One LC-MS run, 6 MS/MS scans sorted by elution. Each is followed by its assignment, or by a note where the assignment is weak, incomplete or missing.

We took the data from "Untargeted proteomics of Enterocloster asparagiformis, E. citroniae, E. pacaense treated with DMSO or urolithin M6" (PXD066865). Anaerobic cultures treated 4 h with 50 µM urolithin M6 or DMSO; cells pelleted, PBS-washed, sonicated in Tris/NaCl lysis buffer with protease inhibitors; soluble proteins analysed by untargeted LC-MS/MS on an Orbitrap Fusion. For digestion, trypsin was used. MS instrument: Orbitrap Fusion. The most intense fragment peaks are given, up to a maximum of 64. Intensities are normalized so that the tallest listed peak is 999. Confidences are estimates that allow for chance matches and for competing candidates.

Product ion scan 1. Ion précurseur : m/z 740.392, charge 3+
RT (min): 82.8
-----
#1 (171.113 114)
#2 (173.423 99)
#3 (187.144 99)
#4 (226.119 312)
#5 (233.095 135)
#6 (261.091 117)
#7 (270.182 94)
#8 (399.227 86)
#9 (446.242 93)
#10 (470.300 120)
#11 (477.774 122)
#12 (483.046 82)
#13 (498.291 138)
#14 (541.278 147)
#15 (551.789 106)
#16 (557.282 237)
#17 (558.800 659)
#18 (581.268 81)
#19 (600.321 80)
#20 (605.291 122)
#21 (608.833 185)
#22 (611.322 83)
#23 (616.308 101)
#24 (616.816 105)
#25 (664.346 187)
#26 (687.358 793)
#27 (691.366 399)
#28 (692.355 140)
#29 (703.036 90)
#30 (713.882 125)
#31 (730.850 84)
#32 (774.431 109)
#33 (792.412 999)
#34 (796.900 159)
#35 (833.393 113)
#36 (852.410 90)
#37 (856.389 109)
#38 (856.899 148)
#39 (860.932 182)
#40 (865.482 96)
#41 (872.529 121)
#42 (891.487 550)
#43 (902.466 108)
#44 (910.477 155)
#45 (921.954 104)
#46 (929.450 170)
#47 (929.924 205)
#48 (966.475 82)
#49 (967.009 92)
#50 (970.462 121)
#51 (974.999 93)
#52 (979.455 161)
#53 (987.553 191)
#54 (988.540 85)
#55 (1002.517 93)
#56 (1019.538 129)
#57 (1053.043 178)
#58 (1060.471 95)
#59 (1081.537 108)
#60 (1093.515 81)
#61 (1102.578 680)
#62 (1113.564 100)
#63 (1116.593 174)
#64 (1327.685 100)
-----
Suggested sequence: LGVEVKFVDDPQVTGEETKK with an M+1 precursor, probability 99%
Elemental formula: C98H160N24O34
Calculated mass: 2217.1529 Da
Bonds covered: 14 of 19
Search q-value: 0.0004
Ion assignments:
b2	171.113
internal-PQ	226.119
b3	270.182
b4	399.227
y8 2+	446.242
a5	470.300
b5	498.291
b10 2+	551.789
y10 2+	558.800
b11 2+	600.321
y11 2+	616.308
b12 2+	664.346
y6	691.366
b13 2+	713.882
y7	792.412
y14 2+	796.900
y15 2+	860.932
b8	872.529
y8	891.487
y16 2+	910.477
b17 2+	921.954
y17-NH3 2+	966.475
y17 2+	974.999
b9	987.553
y9-NH3	1002.517
y9	1019.538
y19 2+	1053.043
b10	1102.578
y10	1116.593
b12	1327.685

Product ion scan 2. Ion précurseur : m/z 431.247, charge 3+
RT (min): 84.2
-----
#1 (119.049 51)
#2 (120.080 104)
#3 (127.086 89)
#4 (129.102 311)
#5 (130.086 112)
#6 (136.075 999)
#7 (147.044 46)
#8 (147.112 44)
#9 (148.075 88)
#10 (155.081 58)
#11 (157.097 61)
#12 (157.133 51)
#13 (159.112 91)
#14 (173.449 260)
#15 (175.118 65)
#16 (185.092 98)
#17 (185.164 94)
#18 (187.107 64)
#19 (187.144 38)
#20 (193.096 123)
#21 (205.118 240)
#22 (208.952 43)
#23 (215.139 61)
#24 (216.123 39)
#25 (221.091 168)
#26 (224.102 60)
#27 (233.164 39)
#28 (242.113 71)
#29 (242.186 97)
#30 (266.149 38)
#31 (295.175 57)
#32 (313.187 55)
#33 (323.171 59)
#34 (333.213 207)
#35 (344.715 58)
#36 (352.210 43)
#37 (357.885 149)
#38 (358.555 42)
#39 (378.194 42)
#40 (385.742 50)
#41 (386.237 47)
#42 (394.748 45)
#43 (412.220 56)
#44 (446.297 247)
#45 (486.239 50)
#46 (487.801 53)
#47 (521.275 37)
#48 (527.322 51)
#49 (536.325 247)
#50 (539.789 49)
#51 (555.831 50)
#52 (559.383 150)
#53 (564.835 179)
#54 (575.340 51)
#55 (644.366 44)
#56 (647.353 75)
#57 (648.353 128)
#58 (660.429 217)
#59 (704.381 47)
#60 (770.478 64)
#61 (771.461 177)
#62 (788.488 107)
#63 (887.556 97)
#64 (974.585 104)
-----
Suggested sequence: YGPSVQTLLK(+58.01)K, probability 70%
Ion assignments:
internal-GP-CO	127.086
y1-H2O	129.102
y1-NH3	130.086
immonium Y	136.075
y1	147.112
internal-GP	155.081
internal-PS-CO	157.097
internal-SV-CO	159.112
internal-PS	185.092
internal-SV	187.107
a2	193.096
y3-NH3 2+	215.139
b2	221.091
internal-GPS-H2O	224.102
internal-GPS	242.113
y2	333.213
y9 3+	357.885
y6-H2O 2+	385.742
y6-NH3 2+	386.237
y6 2+	394.748
internal-PSVQ	412.220
y3	446.297
b5-H2O	486.239
y8 2+	487.801
y9-H2O 2+	527.322
y9 2+	536.325
y10-H2O 2+	555.831
y4	559.383
y10 2+	564.835
y5	660.429
y6-H2O	770.478
y6-NH3	771.461
y6	788.488
y7	887.556
y8	974.585

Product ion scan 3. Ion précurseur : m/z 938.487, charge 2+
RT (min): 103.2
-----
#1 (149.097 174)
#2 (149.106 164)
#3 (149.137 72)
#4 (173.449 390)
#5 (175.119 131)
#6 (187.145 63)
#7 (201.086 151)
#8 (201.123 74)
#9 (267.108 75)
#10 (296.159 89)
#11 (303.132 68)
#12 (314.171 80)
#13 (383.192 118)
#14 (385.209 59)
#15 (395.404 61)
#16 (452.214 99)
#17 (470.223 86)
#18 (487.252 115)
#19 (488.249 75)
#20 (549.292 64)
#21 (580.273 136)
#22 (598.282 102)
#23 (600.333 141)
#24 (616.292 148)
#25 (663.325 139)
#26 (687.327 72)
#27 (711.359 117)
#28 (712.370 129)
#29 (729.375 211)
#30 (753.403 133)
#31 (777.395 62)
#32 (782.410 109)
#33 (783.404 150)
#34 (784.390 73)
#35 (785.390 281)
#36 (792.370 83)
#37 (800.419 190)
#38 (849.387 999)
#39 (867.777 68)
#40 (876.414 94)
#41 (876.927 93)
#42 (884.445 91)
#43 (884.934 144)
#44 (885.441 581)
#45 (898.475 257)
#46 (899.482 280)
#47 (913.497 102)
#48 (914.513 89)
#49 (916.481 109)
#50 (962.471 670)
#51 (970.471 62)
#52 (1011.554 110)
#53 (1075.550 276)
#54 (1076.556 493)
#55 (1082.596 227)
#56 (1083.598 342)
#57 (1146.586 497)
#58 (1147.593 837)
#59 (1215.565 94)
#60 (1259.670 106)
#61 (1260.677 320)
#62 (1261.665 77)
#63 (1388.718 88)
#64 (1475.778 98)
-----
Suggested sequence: EALSSQIAIIGENM(+15.99)NIR with an M+1 precursor, probability 99%
Elemental formula: C78H135N23O28S
Calculated mass: 1873.9568 Da
Bonds covered: 10 of 16
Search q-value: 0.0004
Ion assignments:
y1	175.119
b2	201.086
internal-LS	201.123
b3-H2O	296.159
internal-SSQ	303.132
b3	314.171
b4-H2O	383.192
b5-H2O	470.223
b6-H2O	598.282
b6	616.292
y5	663.325
b7-H2O	711.359
b7	729.375
b8-H2O	782.410
y7-CH4SO	785.390
y6	792.370
b8	800.419
y7	849.387
y8-CH4SO	898.475
y8-CH4SO isotope	899.482
b9	913.497
y8	962.471
y9-CH4SO	1011.554
y9	1075.550
y9 isotope	1076.556
y10-CH4SO	1082.596
b11	1083.598
y10	1146.586
y10 isotope	1147.593
y11	1259.670
y11 isotope	1260.677

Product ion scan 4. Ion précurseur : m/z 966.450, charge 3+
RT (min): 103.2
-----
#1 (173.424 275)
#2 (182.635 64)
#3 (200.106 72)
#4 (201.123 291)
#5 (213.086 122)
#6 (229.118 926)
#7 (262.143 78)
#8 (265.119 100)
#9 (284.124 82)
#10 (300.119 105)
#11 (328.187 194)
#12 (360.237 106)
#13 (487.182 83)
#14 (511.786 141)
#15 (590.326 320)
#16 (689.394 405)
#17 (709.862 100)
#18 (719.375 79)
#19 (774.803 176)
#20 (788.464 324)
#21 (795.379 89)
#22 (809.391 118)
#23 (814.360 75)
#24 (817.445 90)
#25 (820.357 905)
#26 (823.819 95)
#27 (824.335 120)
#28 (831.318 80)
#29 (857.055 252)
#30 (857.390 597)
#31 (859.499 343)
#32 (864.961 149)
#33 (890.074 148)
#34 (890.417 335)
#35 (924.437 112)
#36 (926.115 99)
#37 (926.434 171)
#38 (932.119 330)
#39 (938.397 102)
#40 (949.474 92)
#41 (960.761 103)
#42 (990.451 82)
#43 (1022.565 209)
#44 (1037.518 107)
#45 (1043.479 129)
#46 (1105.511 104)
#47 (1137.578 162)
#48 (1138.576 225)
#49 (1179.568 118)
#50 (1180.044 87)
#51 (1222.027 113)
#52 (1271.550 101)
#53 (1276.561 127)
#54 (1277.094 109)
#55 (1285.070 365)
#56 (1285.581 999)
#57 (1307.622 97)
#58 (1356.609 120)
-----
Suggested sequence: VEVPDSWKNC[+58.0055]EDEGLDYAVVTEGRK with an M+1 precursor, probability 90%
Ion assignments:
a2	201.123
b2	229.118
internal-PDS	300.119
b3	328.187
y3	360.237
y9 2+	511.786
y5	590.326
y6	689.394
y13-H2O 2+	709.862
y7	788.464
y22 3+	857.055
y22 3+ isotope	857.390
y8	859.499
y23 3+	890.074
y23 3+ isotope	890.417
b8-NH3	924.437
y9	1022.565
y22-NH3 2+	1276.561
y22 2+	1285.070
y22 2+ isotope	1285.581

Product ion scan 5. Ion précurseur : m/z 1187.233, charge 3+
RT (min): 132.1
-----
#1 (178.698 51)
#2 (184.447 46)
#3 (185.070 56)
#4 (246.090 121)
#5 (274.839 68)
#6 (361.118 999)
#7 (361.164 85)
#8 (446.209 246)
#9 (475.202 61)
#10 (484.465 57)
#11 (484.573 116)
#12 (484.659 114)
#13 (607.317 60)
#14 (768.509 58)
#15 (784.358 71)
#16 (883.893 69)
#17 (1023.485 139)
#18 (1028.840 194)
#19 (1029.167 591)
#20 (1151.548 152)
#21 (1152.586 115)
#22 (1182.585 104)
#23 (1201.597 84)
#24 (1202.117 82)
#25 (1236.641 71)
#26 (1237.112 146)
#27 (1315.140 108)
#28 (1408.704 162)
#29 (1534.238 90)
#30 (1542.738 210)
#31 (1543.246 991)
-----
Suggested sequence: MNDIPGDWGTAVNVQTMVFGNKGETSGTGVAFTR with an M+2 precursor, probability 55%
Ion assignments:
b2	246.090
b3	361.118
y12	1182.585
y26 2+	1315.140
y30-NH3 2+	1534.238
y30 2+	1542.738
y30 2+ isotope	1543.246

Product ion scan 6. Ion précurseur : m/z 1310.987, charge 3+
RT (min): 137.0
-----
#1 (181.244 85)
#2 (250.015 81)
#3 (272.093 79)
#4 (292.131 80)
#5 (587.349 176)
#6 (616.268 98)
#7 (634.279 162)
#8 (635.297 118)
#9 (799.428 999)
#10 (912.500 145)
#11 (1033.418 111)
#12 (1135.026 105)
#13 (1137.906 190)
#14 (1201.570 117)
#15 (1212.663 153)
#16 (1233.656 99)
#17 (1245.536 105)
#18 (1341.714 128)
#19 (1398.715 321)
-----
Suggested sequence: AGVGDYAPSTYDQKVYQFDLVTIGENSVIPDGVQVGK with an M+1 precursor, probability 60%
Ion assignments:
y6	587.349
b7-H2O	616.268
b7	634.279
y8	799.428
y9	912.500
b22-NH3 2+	1201.570
y12	1212.663
y13	1341.714
y14	1398.715